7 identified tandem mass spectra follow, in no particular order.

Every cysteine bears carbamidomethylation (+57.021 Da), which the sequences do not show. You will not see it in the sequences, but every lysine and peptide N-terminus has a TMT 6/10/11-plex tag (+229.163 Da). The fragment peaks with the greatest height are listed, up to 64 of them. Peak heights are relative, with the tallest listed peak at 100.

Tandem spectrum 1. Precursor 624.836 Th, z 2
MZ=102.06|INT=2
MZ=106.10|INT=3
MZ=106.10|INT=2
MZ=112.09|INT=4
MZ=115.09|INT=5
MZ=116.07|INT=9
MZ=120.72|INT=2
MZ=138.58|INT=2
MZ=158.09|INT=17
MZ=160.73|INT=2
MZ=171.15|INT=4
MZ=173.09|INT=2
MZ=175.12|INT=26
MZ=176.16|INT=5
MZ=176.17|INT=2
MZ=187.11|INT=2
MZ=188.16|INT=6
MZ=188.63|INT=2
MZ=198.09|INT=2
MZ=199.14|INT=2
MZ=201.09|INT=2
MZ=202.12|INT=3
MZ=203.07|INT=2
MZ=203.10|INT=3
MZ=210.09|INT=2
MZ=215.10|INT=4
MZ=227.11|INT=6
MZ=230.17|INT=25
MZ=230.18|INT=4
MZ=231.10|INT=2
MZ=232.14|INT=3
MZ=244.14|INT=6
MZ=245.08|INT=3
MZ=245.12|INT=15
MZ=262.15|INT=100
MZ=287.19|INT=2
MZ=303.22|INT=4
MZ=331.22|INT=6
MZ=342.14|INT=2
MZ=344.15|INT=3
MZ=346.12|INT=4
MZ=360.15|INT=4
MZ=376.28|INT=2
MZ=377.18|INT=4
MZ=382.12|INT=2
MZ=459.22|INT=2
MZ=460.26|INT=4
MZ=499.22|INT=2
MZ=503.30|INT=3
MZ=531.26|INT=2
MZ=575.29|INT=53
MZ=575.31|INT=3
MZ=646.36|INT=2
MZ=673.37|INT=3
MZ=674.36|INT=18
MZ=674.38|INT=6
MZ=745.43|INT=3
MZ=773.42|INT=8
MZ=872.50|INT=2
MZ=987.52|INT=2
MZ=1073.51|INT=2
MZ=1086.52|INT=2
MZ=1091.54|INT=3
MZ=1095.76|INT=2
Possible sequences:
1) TEDVVVDSR (confidence 99%)
Mods: only the fixed ones; Elemental formula: C49[13C]4H90N13[15N]O20; Calculated mass: 1247.6560 Da; Cleavages seen: 8 of 8; Organism: Drosophila melanogaster
Interpreted peaks:
102.06  imm E
112.09  imm R-NH3
158.09  y1-NH3
171.15  internal-VV-CO
175.12  y1
187.11  internal-DV-CO
199.14  internal-VV
203.07  internal-DS
215.10  internal-DV
230.17  tag ion
244.14  y2-H2O
245.08  internal-ED
245.12  y2-NH3
262.15  y2
303.22  a1
331.22  b1
344.15  internal-EDV
360.15  y3-NH3
377.18  y3
459.22  y4-NH3
460.26  b2
575.29  b3
575.31  y5
646.36  a4
674.36  b4
674.38  y6
745.43  a5
773.42  b5
872.50  b6
987.52  b7

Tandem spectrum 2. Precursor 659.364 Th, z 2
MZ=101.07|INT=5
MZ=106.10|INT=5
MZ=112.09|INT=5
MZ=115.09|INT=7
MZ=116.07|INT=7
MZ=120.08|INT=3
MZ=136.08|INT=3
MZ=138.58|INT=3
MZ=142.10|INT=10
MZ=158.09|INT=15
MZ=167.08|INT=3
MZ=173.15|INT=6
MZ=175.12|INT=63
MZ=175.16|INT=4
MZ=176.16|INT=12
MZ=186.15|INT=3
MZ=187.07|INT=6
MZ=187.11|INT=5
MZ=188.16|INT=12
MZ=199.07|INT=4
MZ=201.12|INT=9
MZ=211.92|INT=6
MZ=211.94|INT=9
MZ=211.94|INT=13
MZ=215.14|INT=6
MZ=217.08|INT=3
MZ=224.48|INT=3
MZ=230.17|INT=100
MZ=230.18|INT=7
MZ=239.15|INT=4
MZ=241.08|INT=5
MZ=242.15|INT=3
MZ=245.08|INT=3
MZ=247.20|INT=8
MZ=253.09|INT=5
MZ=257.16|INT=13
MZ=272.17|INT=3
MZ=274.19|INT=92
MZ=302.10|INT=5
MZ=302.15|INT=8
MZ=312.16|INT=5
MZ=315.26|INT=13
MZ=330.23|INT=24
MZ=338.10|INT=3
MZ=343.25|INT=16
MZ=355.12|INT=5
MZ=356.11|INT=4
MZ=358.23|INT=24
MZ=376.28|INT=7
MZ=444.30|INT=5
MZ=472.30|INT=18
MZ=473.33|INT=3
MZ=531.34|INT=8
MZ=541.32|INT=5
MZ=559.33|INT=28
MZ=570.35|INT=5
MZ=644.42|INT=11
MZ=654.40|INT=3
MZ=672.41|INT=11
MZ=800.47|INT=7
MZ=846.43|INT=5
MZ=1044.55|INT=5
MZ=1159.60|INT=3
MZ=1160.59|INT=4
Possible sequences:
1) LESLQEDVR (confidence 99%)
Mods: only the fixed ones; Elemental formula: C53[13C]4H97N14[15N]O20; Calculated mass: 1316.7139 Da; Cleavages seen: 7 of 8; Organism: Drosophila melanogaster
Interpreted peaks:
101.07  imm Q
112.09  imm R-NH3
158.09  y1-NH3
175.12  y1
199.07  internal-ES-H2O
201.12  internal-SL
217.08  internal-ES
230.17  tag ion
242.15  internal-LQ
245.08  internal-ED
257.16  y2-NH3
274.19  y2
315.26  a1
343.25  b1
444.30  a2
472.30  b2
531.34  a3
541.32  b3-H2O
559.33  b3
644.42  a4
654.40  b4-H2O
672.41  b4
800.47  b5
846.43  y7
1044.55  b7

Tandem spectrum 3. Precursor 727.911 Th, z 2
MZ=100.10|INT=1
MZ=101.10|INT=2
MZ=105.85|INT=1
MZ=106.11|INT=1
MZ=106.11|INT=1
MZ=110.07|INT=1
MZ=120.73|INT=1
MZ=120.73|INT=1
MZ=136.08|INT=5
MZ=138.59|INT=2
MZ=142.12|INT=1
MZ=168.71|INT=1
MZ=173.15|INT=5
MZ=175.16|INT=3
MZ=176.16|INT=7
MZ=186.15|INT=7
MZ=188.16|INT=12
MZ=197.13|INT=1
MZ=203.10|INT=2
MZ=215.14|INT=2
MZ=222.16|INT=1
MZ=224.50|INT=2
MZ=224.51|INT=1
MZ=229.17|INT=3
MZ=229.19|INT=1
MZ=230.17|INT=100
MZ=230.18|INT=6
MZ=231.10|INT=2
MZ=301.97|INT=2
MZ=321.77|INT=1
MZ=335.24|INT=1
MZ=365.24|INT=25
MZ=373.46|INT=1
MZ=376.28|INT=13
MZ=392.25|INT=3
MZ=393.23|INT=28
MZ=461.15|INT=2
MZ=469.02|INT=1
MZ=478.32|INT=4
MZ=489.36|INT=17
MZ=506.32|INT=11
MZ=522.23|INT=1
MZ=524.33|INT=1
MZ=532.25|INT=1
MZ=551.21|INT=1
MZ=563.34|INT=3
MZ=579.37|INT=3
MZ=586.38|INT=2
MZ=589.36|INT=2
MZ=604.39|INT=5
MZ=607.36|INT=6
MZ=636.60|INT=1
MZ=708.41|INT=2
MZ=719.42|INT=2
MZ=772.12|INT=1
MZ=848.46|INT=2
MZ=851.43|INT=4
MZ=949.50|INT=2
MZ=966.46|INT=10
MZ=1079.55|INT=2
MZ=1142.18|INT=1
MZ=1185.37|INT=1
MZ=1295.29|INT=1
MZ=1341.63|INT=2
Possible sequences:
1) YLTEDDLK (confidence 99%)
Mods: only the fixed ones; Elemental formula: C60[13C]8H109N11[15N]2O21; Calculated mass: 1453.8070 Da; Cleavages seen: 7 of 7; Organism: Drosophila melanogaster
Interpreted peaks:
136.08  imm Y
197.13  internal-LT-H2O
203.10  internal-TE-CO
215.14  internal-LT
230.17  tag ion
231.10  internal-TE
365.24  a1
376.28  y1
393.23  b1
461.15  internal-TEDD
478.32  a2
489.36  y2
506.32  b2
579.37  a3
586.38  y3-H2O
589.36  b3-H2O
604.39  y3
607.36  b3
719.42  y4
848.46  y5
851.43  b5
949.50  y6
966.46  b6
1079.55  b7

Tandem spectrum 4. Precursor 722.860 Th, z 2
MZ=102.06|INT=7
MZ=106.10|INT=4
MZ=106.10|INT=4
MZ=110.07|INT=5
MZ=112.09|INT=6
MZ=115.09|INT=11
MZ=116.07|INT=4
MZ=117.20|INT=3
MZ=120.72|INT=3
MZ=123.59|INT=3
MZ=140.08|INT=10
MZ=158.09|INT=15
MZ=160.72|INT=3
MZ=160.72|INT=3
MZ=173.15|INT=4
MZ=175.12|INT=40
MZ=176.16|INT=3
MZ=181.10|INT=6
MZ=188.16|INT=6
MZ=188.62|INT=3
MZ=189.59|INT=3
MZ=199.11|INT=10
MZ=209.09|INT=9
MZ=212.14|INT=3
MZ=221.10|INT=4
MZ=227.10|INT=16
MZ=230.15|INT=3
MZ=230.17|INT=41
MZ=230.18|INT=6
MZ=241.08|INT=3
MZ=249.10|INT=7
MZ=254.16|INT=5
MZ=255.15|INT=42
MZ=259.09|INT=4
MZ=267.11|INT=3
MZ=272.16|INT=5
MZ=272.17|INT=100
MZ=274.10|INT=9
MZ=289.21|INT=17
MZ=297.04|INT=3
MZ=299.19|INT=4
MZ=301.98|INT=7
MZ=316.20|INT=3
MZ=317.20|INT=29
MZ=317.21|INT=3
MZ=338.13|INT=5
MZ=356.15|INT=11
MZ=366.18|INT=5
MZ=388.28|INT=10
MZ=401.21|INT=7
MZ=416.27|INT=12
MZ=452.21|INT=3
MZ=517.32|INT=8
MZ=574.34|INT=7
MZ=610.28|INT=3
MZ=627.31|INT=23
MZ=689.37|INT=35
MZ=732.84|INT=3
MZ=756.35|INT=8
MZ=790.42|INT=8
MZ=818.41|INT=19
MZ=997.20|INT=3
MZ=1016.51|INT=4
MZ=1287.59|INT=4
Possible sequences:
1) SVTGDEPEEPR (confidence 99%)
Mods: only the fixed ones; Elemental formula: C57[13C]4H98N15[15N]O24; Calculated mass: 1443.7044 Da; Cleavages seen: 9 of 10
Interpreted peaks:
102.06  imm E
112.09  imm R-NH3
158.09  y1-NH3
175.12  y1
199.11  internal-EP-CO
209.09  internal-EP-H2O
227.10  internal-EP
230.17  tag ion
241.08  internal-EE-H2O
254.16  y2-H2O
255.15  y2-NH3
259.09  internal-EE
272.17  y2
274.10  internal-TGD
289.21  a1
317.20  b1
338.13  internal-EPE-H2O
356.15  internal-EPE
388.28  a2
401.21  y3
416.27  b2
517.32  b3
574.34  b4
610.28  y5-NH3
627.31  y5
689.37  b5
756.35  y6
790.42  a6
818.41  b6

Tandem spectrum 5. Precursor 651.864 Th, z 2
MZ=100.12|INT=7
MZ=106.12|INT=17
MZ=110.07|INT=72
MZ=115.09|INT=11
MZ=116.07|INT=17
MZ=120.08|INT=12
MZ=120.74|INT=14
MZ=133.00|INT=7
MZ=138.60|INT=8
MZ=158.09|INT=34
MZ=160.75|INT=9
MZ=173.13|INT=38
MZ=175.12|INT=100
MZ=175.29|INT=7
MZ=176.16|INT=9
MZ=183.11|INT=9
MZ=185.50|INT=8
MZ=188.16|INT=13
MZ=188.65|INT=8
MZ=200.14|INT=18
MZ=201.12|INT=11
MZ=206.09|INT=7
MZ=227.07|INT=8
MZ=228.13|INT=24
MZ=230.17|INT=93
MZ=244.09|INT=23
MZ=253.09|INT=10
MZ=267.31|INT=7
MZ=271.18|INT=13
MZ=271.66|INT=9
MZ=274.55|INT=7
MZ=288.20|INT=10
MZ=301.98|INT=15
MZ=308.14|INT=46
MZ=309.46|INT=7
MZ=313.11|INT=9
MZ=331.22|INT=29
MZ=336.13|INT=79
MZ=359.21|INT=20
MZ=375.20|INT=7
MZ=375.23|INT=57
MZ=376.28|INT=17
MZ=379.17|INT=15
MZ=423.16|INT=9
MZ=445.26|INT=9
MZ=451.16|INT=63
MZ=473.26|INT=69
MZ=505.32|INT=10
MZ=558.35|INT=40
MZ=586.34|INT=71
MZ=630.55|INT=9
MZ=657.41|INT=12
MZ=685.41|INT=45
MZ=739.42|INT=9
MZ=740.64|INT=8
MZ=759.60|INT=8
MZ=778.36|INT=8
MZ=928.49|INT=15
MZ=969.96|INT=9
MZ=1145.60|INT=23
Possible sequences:
1) ENLVQDSLR (confidence 99%)
Mods: only the fixed ones; Elemental formula: C52[13C]4H96N15[15N]O19; Calculated mass: 1301.7142 Da; Cleavages seen: 7 of 8; Organism: Drosophila melanogaster
Interpreted peaks:
158.09  y1-NH3
175.12  y1
230.17  tag ion
271.18  y2-NH3
288.20  y2
331.22  a1
359.21  b1
375.23  y3
445.26  a2
473.26  b2
558.35  a3
586.34  b3
657.41  a4
685.41  b4
928.49  b6

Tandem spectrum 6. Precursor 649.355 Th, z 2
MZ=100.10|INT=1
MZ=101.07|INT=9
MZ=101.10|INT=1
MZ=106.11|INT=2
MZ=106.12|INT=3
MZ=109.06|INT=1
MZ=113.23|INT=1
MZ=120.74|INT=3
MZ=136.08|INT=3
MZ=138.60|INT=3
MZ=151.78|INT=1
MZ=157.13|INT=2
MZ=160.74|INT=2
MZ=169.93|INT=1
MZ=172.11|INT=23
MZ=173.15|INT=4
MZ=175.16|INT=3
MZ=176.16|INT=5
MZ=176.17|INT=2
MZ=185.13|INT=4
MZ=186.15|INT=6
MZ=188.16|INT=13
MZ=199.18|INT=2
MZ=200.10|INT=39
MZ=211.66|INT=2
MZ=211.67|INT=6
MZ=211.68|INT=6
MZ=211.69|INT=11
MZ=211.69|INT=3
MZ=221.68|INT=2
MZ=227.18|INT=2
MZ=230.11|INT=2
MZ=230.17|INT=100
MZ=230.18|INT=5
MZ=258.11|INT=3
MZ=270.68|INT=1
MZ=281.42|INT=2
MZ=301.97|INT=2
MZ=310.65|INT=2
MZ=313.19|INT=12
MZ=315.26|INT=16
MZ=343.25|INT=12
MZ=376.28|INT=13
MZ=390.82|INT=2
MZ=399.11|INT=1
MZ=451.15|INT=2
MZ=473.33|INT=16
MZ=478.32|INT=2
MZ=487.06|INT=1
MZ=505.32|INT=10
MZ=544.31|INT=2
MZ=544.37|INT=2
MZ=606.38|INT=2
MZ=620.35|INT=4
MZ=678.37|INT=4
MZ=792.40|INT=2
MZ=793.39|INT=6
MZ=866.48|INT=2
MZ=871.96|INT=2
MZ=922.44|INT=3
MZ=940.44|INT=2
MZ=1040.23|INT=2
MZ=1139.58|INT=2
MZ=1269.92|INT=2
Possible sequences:
1) LYGDDEK (confidence 98%)
Mods: only the fixed ones; Elemental formula: C52[13C]8H94N10[15N]2O19; Calculated mass: 1296.6967 Da; Cleavages seen: 5 of 6; Organism: Drosophila melanogaster
Interpreted peaks:
136.08  imm Y
230.17  tag ion
315.26  a1
343.25  b1
376.28  y1
478.32  a2
505.32  y2
620.35  y3
678.37  b4
792.40  y5
793.39  b5
922.44  b6

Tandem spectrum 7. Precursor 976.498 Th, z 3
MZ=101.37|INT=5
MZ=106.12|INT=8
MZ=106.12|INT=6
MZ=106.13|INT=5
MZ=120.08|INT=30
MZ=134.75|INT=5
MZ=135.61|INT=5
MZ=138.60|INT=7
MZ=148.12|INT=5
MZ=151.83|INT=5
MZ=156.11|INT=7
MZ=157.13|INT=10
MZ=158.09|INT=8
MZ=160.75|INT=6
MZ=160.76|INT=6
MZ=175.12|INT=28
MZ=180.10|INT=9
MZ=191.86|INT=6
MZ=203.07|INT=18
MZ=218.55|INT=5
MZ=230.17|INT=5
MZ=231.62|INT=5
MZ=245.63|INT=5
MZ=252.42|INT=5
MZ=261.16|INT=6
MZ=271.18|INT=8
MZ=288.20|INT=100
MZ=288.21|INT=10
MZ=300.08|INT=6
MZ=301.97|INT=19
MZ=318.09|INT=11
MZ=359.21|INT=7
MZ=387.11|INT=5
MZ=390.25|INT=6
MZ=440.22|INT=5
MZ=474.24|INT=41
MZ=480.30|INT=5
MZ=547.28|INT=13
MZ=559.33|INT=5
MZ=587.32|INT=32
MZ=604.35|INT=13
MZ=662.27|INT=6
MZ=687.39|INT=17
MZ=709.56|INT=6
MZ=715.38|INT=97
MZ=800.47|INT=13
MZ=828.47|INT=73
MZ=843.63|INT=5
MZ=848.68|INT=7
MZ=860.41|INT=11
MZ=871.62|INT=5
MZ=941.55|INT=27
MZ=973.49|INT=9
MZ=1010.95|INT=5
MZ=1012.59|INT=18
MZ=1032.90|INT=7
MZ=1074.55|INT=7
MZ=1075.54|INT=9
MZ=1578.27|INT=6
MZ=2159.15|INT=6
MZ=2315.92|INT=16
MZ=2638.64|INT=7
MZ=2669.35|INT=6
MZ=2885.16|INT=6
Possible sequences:
1) EDLQLIAISDDSFLTLM(ox)TESGDLR (confidence 90%)
Mods: oxidation on M17; Elemental formula: C123[13C]4H208N29[15N]O46S; Calculated mass: 2926.4684 Da; Cleavages seen: 10 of 23; Organism: Drosophila melanogaster
Interpreted peaks:
120.08  imm F
158.09  y1-NH3
175.12  y1
203.07  internal-SD
230.17  tag ion
261.16  internal-FL
271.18  y2-NH3
288.20  y2
300.08  internal-SDD-H2O
318.09  internal-SDD
359.21  b1
474.24  b2
547.28  y5
559.33  a3
587.32  b3
687.39  a4
715.38  b4
800.47  a5
828.47  b5
860.41  y8-CH4SO
941.55  b6
973.49  y9-CH4SO
1012.59  b7
1074.55  y10-CH4SO
1075.54  y10-CH4SO 13C

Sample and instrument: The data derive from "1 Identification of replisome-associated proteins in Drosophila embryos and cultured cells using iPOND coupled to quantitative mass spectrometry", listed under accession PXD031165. Species sampled: Drosophila melanogaster. Recorded for this sample: material: whole embryos; time: 3-5 h after egg laying (post-MZT); extract: iPOND streptavidin pull-down of EdU-labelled nascent chromatin; multiplexed conditions: EdU pulse and thymidine chase replicates. Digestion: trypsin. Fragmentation technique: HCD.